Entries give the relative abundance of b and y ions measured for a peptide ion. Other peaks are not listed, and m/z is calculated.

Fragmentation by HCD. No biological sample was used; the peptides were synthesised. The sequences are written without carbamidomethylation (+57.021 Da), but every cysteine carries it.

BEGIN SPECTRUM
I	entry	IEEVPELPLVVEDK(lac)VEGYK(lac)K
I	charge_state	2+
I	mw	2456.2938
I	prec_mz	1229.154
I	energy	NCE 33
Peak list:
147.113/3.0 y1
243.134/90.3 b2
347.229/17.9 y2
372.177/100.0 b3
471.245/18.7 b4
510.292/6.2 y3
567.314/23.6 y4
696.356/19.8 y5
697.340/10.4 b6
795.425/12.3 y6
810.424/6.8 b7
824.446/4.5 y13++
880.988/1.6 y14++
881.480/3.3 b15++
994.035/2.5 y16++
995.541/20.3 y7
1110.568/14.3 y8
1239.610/25.4 y9
1338.679/37.5 y10
1437.747/18.9 y11
1550.831/4.5 y12
1647.884/77.7 y13
1760.968/6.5 y14
1761.952/5.3 b15
1890.011/2.1 y15
1987.063/18.9 y16
END SPECTRUM

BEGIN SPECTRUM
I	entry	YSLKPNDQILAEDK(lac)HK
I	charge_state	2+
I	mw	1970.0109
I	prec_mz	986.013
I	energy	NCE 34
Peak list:
147.113/8.4 y1
251.103/21.6 b2
284.172/16.6 y2
484.288/22.2 y3
599.315/9.2 y4
740.376/9.3 y12++
799.394/15.1 y6
804.423/9.3 y13++
912.479/24.4 y7
1153.621/9.1 y9
1479.744/100.0 y12
END SPECTRUM

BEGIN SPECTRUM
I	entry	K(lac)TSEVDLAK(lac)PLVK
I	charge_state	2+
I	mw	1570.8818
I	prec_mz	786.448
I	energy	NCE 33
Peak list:
147.113/22.3 y1
246.181/15.0 y2
302.171/35.6 b2
389.203/11.8 b3
456.318/100.0 y4
518.246/10.6 b4
617.314/3.7 b5
656.434/20.3 y5
727.471/21.5 y6
840.555/17.4 y7
916.462/3.2 b8
955.582/28.7 y8
1054.651/22.7 y9
1183.693/7.4 y10
1270.725/29.2 y11
1371.773/9.5 y12
END SPECTRUM

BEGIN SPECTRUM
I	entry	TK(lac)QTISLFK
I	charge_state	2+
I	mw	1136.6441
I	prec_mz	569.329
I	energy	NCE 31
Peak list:
147.113/87.6 y1
294.181/48.3 y2
302.171/90.5 b2
407.265/7.6 y3
430.230/21.6 b3
494.297/45.2 y4
518.805/19.7 y8++
531.277/9.9 b4
607.381/23.1 y5
644.361/6.1 b5
708.429/53.2 y6
731.393/4.9 b6
836.488/100.0 y7
844.477/0.5 b7
1036.604/7.2 y8
END SPECTRUM

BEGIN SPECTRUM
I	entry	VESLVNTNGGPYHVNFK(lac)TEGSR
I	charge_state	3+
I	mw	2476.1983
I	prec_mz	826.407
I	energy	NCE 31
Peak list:
175.119/69.8 y1
229.118/100.0 b2
316.150/46.4 b3
319.172/24.6 y3
429.234/23.9 b4
448.215/15.7 y4
549.263/20.2 y5
623.812/7.0 y10++
743.393/7.5 b7
749.379/11.0 y6
753.870/12.4 y12++
782.381/30.2 y13++
791.386/7.7 b15++
810.892/19.9 y14++
867.913/32.6 y15++
896.447/8.8 y7
914.458/6.8 b9
918.437/35.0 y16++
971.479/8.5 b10
975.459/53.2 y17++
1010.490/26.7 y8
1015.503/6.3 b18++
1024.993/21.1 y18++
1068.532/3.7 b11
1081.535/17.3 y19++
1108.535/0.6 b20++
1109.559/12.3 y9
1125.051/43.2 y20++
1189.572/6.3 y21++
1246.617/7.3 y10
1409.681/2.0 y11
1506.734/6.1 y12
1734.819/0.8 y15
END SPECTRUM